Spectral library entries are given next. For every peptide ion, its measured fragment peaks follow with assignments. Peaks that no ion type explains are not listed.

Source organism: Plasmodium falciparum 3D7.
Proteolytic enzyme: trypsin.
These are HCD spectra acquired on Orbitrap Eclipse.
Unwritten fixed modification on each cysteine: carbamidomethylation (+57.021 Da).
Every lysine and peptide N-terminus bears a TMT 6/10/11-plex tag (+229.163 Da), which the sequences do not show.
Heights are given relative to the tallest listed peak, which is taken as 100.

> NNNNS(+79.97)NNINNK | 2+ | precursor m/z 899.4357
(230.170 100%)[cleaved tag] (316.218 6%)[a1+] (344.213 15%)[b1+] (376.276 22%)[y1+] (430.262 3%)[a2+] (458.257 9%)[b2+] (473.292 4%)[y2-NH3+] (490.319 11%)[y2+]
(544.303 5%)[a3+] (572.300 9%)[b3+] (586.352 2%)[y3-H2O+] (587.336 4%)[y3-NH3+] (604.363 14%)[y3+] (669.317 3%)[b4-NH3+] (686.343 9%)[b4+] (717.447 6%)[y4+]
(755.362 5%)[b5-H3PO4+] (831.490 4%)[y5+] (850.448 12%)[p-H3PO4++] (869.407 2%)[b6-H3PO4+] (945.531 3%)[y6+] (983.448 5%)[b7-H3PO4+] (1014.552 3%)[y7-H3PO4+] (1128.599 3%)[y8-H3PO4+]
Certainty: firm